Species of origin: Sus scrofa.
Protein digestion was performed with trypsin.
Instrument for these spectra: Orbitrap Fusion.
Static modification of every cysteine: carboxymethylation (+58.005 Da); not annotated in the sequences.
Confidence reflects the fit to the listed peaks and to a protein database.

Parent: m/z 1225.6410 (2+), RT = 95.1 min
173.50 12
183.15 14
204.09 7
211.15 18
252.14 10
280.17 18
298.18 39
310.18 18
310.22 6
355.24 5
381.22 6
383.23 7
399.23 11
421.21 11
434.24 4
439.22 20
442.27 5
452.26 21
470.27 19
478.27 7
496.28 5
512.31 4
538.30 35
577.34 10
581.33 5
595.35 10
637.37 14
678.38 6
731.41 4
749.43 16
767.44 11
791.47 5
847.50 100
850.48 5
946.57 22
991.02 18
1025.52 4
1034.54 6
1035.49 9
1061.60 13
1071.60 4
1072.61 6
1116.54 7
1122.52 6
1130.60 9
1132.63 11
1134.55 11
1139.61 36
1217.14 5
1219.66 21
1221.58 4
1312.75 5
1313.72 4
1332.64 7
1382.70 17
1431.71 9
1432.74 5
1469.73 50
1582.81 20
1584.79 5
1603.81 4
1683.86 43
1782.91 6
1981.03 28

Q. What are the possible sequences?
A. ATPLSPTVTLSM[+31.9898]SADVPLVVEYK (probable, 90%)

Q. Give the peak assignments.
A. 847.50 -> y7; 1469.73 -> y13; 1683.86 -> y15; 298.18 -> internal-PLS; 1139.61 -> y21 2+; 538.30 -> y4; 1981.03 -> y18; 946.57 -> y8; 452.26 -> b5-H2O; 1219.66 -> y11; 1582.81 -> y14; 439.22 -> y3; 470.27 -> b5; 991.02 -> y18 2+; 280.17 -> internal-PLS-H2O; 310.18 -> y2; 211.15 -> internal-PL; 1382.70 -> y12; 749.43 -> b8-H2O; 183.15 -> internal-PL-CO; 637.37 -> y5; 1061.60 -> y9; 1132.63 -> y10; 767.44 -> b8; 399.23 -> internal-TPLS; 421.21 -> y3-H2O; 595.35 -> internal-PLSPTV; 252.14 -> b3-H2O; 1130.60 -> y21-H2O 2+; 383.23 -> b4; 310.22 -> internal-VPL; 1034.54 -> y19 2+; 442.27 -> a5; 850.48 -> b9-H2O; 1217.14 -> prec-NH3 2+; 355.24 -> a4; 496.28 -> internal-PLSPT; 1603.81 -> b16; 512.31 -> internal-PTVTL; 1025.52 -> y19-H2O 2+